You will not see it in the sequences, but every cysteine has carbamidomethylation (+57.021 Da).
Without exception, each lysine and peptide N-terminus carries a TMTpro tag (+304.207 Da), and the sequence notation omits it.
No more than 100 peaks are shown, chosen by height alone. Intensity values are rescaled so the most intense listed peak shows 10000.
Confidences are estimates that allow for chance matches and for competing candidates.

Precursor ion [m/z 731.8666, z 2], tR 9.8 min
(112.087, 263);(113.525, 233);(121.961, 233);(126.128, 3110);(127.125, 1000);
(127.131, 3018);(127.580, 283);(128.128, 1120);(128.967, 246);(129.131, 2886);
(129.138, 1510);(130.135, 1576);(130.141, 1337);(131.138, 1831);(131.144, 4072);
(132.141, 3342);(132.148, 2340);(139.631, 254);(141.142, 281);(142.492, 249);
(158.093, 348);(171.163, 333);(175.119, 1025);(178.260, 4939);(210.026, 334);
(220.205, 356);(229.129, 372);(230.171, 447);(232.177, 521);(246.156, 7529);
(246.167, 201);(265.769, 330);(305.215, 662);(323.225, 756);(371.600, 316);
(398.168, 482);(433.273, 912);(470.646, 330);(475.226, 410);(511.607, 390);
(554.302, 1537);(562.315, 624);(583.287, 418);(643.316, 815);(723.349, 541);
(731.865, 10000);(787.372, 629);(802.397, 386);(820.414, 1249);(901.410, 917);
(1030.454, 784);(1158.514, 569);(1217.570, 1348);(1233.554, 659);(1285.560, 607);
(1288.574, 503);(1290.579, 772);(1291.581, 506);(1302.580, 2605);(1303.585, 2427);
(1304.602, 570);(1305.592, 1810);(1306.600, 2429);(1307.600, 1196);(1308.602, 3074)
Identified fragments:
  112.087 immonium R-NH3
  126.128 reporter
  127.125 reporter
  127.131 reporter
  128.128 reporter
  129.131 reporter
  129.138 reporter
  130.135 reporter
  130.141 reporter
  131.138 reporter
  131.144 reporter
  132.141 reporter
  132.148 reporter
  158.093 y1-NH3
  175.119 y1
  229.129 y2-NH3
  246.156 y2
  305.215 whole tag
  398.168 internal-PAGGD
  433.273 b1
  475.226 y5
  562.315 b2
  643.316 y7
  723.349 precursor-NH3++
  731.865 precursor++
  787.372 y9
  802.397 b5-H2O
  820.414 b5
  901.410 y10
  1030.454 y11
  1217.570 b10
Potential peptides:
1) QENGSPAGGDAR	confident, 99%
Formula: C52[13C]7H96N18[15N]2O23; Monoisotopic mass: 1461.7133 Da; Explained intensity: 65%

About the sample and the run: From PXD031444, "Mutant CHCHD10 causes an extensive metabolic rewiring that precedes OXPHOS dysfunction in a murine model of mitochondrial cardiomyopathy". The sample material stems from Mus musculus. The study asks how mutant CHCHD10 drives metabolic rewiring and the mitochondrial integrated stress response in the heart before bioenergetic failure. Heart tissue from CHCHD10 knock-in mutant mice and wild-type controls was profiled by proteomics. Protein cleavage by trypsin. For these measurements the instrument was Orbitrap Fusion Lumos and fragmentation was done by HCD.